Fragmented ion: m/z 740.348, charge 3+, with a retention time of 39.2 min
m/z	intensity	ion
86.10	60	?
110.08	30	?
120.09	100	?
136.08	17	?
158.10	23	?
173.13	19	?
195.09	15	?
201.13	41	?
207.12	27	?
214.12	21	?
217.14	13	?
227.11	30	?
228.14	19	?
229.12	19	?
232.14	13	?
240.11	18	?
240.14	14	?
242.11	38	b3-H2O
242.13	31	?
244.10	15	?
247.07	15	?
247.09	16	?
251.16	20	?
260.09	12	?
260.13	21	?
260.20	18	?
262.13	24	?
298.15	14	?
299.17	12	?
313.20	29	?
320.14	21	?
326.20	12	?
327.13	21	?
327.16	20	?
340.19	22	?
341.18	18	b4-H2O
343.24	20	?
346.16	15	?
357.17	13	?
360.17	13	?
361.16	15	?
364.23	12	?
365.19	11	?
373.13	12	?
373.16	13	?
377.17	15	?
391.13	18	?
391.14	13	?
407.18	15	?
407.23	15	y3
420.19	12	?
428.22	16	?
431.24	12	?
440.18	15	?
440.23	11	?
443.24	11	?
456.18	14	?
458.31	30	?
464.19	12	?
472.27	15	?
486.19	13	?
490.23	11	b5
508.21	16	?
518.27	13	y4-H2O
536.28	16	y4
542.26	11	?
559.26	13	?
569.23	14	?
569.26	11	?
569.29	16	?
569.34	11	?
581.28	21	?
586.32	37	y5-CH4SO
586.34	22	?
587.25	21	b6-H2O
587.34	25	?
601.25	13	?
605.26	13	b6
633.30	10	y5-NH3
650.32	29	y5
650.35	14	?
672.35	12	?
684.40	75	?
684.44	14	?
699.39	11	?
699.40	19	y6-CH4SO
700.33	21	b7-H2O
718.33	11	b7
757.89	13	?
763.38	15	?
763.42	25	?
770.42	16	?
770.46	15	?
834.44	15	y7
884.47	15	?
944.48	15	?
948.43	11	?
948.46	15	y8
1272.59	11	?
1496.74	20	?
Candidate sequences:
1. TGTVMDIFGDSFNAINEM[+15.9949]IK: 0.90
PTMs: oxidation on M18
Formula: C96H151N23O33S2
Calculated monoisotopic mass: 2218.0286 Da
Measured neutral mass: 2218.022 Da

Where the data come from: Conditions of this sample: organism: Helicobacter pylori. The proteins were cleaved with trypsin.